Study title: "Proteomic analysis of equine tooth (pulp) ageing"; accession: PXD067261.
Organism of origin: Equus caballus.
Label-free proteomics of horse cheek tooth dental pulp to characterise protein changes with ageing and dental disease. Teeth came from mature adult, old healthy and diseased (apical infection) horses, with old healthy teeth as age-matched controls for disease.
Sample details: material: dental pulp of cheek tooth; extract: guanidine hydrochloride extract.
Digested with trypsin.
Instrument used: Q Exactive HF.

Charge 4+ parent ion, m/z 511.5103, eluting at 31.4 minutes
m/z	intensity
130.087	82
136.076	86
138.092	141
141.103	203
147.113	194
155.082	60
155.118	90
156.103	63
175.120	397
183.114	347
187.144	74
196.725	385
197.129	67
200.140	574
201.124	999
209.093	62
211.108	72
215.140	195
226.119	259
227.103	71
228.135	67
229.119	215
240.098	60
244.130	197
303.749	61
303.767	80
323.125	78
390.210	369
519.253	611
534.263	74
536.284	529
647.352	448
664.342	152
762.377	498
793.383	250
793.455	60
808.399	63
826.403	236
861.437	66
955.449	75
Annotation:
* 175.120 = y1+ +R
* 390.210 = y3+ +SQ
* 519.253 = y4+ +E
* 647.352 = y5+ +K
* 762.377 = y6+ +D
* 861.437 = y7+ +V
* 228.135 = b2+ +NL
* 211.108 = b2-NH3+
* 200.140 = a2+
Candidate sequences:
* NLENLRSPEEVDKESQR (prob. 0.90)
Elemental formula: C83H139N27O33
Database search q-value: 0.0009
Protein match: Nestin (NES, F6YXF3)